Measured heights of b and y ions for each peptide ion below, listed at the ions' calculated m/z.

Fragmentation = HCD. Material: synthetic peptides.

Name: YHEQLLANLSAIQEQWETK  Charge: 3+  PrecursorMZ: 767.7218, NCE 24
147.113 18 y1+
248.160 28 y2+
377.203 20 y3+
428.222 9 b7++
474.725 18 y7++
485.243 35 b8++
531.267 24 y8++
541.785 59 b9++
563.282 34 y4+
585.301 20 b10++
610.301 8 y10++
620.820 22 b11++
666.843 7 y11++
671.315 20 b5+
691.341 25 y5+
759.383 23 y13++
784.399 33 b6+
820.384 71 y6+
855.436 29 b7+
948.442 100 y7+
969.479 64 b8+
1061.526 49 y8+
1082.563 19 b9+
1132.563 42 y9+
1169.595 9 b10+
1219.595 44 y10+
1240.632 29 b11+
1353.716 15 b12+

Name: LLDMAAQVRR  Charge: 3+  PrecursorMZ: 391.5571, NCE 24
175.119 8 y1+
227.175 7 b2+
315.196 1 y5++
342.202 2 b3+
350.714 5 y6++
416.235 22 y7++
473.748 100 y8++
530.290 45 y9++
629.384 1 y5+
700.421 1 y6+

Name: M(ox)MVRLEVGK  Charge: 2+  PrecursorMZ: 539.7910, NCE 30
147.113 66 y1+
204.134 100 y2+
279.083 18 b2+
303.203 60 y3+
388.693 16 b6++
432.245 8 y4+
466.738 3 b8++
534.253 3 b4+
545.329 4 y5+
701.430 8 y6+
776.379 80 b6+
800.499 24 y7+
875.448 61 b7+
932.469 49 b8+

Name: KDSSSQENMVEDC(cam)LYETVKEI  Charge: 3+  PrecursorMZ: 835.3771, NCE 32
132.102 26 y1+
244.129 11 b2+
261.145 10 y2+
331.161 8 b3+
381.667 8 b7++
389.239 100 y3+
418.193 6 b4+
438.688 23 b8++
488.308 17 y4+
504.209 27 b9++
505.225 14 b5+
553.743 7 b10++
589.356 25 y5+
618.264 5 b11++
633.284 18 b6+
675.778 8 b12++
718.398 29 y6+
755.793 3 b13++
762.326 29 b7+
812.335 4 b14++
876.369 56 b8+
881.461 31 y7+
994.546 8 y8+
1007.410 52 b9+
1106.478 29 b10+
1154.576 5 y9+
1187.015 4 b20++
1235.521 7 b11+
1269.603 10 y10+
1350.548 7 b12+
1398.646 8 y11+